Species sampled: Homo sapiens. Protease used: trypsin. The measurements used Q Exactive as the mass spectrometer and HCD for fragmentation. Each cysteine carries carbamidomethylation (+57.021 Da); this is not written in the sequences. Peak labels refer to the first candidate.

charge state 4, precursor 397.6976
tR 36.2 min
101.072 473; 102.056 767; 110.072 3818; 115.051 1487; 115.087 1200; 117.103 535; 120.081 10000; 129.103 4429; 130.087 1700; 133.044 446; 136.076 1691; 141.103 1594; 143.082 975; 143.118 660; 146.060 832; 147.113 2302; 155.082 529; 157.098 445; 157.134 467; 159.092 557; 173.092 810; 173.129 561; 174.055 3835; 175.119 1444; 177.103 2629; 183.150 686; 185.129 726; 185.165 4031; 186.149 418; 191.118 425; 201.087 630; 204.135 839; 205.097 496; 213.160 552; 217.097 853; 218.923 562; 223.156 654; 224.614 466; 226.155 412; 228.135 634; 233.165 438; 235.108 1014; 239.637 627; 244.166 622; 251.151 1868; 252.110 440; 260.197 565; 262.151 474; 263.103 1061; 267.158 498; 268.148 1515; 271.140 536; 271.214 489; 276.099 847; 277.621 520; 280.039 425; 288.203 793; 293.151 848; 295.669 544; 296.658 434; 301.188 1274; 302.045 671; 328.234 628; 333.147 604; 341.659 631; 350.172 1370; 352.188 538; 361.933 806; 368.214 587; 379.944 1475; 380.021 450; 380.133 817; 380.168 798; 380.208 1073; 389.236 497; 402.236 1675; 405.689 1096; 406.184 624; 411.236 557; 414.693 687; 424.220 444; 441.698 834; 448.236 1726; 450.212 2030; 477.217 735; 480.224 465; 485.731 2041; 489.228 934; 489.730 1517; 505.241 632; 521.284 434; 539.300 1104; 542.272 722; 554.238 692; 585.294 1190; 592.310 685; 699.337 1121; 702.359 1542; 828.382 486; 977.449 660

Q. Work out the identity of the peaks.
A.
- 175.119: y1
- 288.203: y2
- 448.236: y3
- 585.294: y4
- 293.151: y4++
- 699.337: y5
- 350.172: y5++
- 828.382: y6
- 414.693: y6++
- 450.212: y7++
- 485.731: y8++
- 542.272: y9++
- 263.103: b2
- 505.241: b3
- 341.659: y5-NH3++
- 405.689: y6-H2O++
- 406.184: y6-NH3++
- 441.698: y7-NH3++
- 477.217: y8-NH3++
- 235.108: a2
- 102.056: imm E
- 110.072: imm H
- 120.081: imm F
- 133.044: imm C(cam)

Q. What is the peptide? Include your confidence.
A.
#1 FDK(+114.04)LAAENHCLR	confident

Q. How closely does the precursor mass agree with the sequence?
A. With a calculated m/z of 397.6979, the error comes to -0.7 ppm.

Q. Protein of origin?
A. Adenylate cyclase type 5 (ADCY5, O95622), residues 501 to 512 (shared; other genes: 1).

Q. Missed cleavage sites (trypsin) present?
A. Count: 0.

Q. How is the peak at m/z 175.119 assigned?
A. The ion y1 accounts for m/z 175.119: the last residue (R), charge 1+.